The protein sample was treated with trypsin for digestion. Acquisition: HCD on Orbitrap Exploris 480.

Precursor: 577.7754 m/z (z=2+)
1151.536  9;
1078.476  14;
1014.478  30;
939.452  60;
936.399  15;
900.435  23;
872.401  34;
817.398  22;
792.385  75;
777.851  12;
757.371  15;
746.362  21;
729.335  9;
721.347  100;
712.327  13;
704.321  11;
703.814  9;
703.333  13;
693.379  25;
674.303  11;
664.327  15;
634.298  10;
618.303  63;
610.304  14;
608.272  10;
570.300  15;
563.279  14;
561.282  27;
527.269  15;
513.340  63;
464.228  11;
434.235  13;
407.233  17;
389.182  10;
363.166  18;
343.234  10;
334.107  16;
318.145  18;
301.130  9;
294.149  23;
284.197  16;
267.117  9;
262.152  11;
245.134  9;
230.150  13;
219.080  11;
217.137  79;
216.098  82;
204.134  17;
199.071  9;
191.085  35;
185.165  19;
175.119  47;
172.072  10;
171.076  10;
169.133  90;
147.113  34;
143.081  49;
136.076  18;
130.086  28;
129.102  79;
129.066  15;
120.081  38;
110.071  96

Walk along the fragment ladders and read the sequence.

For precursor m/z 577.7754 and charge 2+: neutral mass 1153.536 Da.

y ladder, read from the C-terminal end, beginning with water plus a proton (19.018):
y1 175.119: +156.101 = R
y2 262.152: +87.033 = S
y4 434.235: +172.083 = a gap, perhaps A + T
y5 563.279: +129.044 = E
y6 664.327: +101.048 = T
y7 721.347: +57.020 = G
y8 792.385: +71.038 = A
y9 939.452: +147.067 = F
Intact peptide (MH+) less the final y ion: 215.09 = a gap, perhaps N + T, or Q + S

Reading the b ions from the N-terminus, with a proton (1.007) as the start:
b2 216.098: +215.091 = a gap, perhaps N + T, or Q + S
b3 363.166: +147.068 = F

These steps get as far as [215.091 Da]FAGTE[172.083 Da]SR, leaving the gaps open.

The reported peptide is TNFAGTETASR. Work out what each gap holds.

215.091: TN, 215.091 by calculation
172.083: TA, 172.085 by calculation
Total: 1153.536 Da calculated, 1153.536 Da from the precursor.

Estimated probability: 99%
Peak identities: 120.081 F immonium, 175.119 y1, 199.071 b2-NH3, 216.098 b2, 262.152 y2, 363.166 b3, 434.235 y4, 563.279 y5, 664.327 y6, 703.333 y7-H2O, 704.321 y7-NH3, 721.347 y7, 792.385 y8, 939.452 y9
Likely also present: IMNGTHNM[+15.9949]AQGPAMSR (3+), giving 464.228 y4, 561.282 y5, 618.303 y6, 746.362 y7, 817.398 y8, 1078.476 y10